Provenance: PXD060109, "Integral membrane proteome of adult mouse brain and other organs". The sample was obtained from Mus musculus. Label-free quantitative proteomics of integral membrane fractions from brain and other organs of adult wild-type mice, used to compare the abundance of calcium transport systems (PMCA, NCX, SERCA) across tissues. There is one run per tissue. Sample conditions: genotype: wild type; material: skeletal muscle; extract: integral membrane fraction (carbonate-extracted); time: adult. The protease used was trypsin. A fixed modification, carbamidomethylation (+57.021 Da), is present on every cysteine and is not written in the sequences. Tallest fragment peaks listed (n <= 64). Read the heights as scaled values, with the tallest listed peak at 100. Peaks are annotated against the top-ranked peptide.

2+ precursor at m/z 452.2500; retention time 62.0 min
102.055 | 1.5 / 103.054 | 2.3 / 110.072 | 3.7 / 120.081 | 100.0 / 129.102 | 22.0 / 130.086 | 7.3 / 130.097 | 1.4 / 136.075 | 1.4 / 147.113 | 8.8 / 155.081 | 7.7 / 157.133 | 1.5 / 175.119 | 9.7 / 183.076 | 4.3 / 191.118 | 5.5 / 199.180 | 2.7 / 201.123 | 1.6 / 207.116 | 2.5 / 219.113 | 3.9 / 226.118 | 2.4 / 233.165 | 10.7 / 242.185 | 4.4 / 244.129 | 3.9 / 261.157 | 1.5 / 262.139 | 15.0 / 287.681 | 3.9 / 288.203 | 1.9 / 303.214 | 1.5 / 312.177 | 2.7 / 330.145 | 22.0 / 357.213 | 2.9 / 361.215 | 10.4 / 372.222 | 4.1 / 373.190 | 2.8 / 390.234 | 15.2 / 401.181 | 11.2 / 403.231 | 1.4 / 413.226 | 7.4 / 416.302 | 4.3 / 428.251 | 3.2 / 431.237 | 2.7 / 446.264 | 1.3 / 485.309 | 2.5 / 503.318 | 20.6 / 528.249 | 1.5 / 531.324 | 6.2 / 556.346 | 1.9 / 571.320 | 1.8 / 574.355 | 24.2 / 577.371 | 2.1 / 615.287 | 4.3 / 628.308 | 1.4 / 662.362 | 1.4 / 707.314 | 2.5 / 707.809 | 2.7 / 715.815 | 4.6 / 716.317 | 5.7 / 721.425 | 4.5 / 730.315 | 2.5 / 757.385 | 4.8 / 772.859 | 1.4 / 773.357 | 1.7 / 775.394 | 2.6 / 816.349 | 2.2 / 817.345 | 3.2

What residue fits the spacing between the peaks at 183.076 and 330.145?
Delta = 147.069; match: phenylalanine (F) (residue mass 147.068).

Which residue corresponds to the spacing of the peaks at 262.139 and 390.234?
Subtraction gives 128.095, which matches the residue mass of lysine (K) (128.095).

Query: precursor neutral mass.
With 1.00728 as the proton mass, (m/z − 1.00728) × 2 = 902.485 Da.

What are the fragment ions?
120.08 → immonium F
129.10 → y1-H2O
130.09 → y1-NH3
147.11 → y1
155.08 → a2
183.08 → b2
191.12 → AF-CO internal
219.11 → AF internal
242.19 → LK internal
244.13 → y2-H2O
262.14 → y2
287.68 → y5++
330.15 → b3
357.21 → LKD internal
361.22 → y6++
372.22 → y3-H2O
373.19 → a4
390.23 → y3
401.18 → b4
403.23 → AFAL internal
428.25 → ALKD internal
485.31 → y4-H2O
503.32 → y4
556.35 → y5-H2O
574.36 → y5
721.43 → y6
757.39 → b7

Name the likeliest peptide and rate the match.
[Gln->pyro-Glu]-QAFALKDK (0.99)

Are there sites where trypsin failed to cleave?
Count: 1. Location: after K6.

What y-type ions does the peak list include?
y1, y2, y3, y4, y5 and y6.

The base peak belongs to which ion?
Peak m/z 120.081 -> immonium F: the immonium ion of phenylalanine.

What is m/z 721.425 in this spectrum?
m/z 721.425 represents y6, namely the last 6 residues (FALKDK), charge 1+.